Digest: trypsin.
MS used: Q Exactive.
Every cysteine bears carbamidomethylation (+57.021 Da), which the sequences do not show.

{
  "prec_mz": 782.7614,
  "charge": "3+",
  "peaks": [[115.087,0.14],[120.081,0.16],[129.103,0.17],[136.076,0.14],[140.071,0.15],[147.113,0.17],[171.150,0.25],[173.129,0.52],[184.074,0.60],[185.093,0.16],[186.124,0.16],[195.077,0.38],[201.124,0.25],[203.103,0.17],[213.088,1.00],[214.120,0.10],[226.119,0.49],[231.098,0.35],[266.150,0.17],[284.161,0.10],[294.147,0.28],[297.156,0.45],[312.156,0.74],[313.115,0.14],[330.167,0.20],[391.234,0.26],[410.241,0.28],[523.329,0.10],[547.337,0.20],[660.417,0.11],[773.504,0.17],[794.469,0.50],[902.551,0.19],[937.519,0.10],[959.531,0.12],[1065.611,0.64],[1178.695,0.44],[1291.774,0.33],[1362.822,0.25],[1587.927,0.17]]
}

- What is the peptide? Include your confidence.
  ETVVGDGTPQALIYELLRPFK (almost certain, 99%)

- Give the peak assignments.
  120.08 -> imm(F), 129.10 -> y1-H2O, 136.08 -> imm(Y), 147.11 -> y1, 173.13 -> internal-TV-CO, 201.12 -> internal-TV, 203.10 -> a2, 213.09 -> b2-H2O, 226.12 -> internal-PQ, 231.10 -> b2, 297.16 -> internal-PQA, 312.16 -> b3-H2O, 330.17 -> b3, 391.23 -> y3, 410.24 -> internal-PQAL, 547.34 -> y4, 660.42 -> y5, 773.50 -> y6, 794.47 -> y13 2+, 902.55 -> y7, 959.53 -> y17 2+, 1065.61 -> y8, 1178.70 -> y9, 1291.77 -> y10, 1362.82 -> y11, 1587.93 -> y13

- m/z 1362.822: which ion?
  Peak at m/z 1362.822, assigned y11: the last 11 residues (ALIYELLRPFK), charge 1+.

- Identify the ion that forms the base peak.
  The peak at m/z 213.088 is the ion b2-H2O, which here means the first 2 residues (ET), charge 1+ after loss of water.

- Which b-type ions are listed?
  b2 and b3.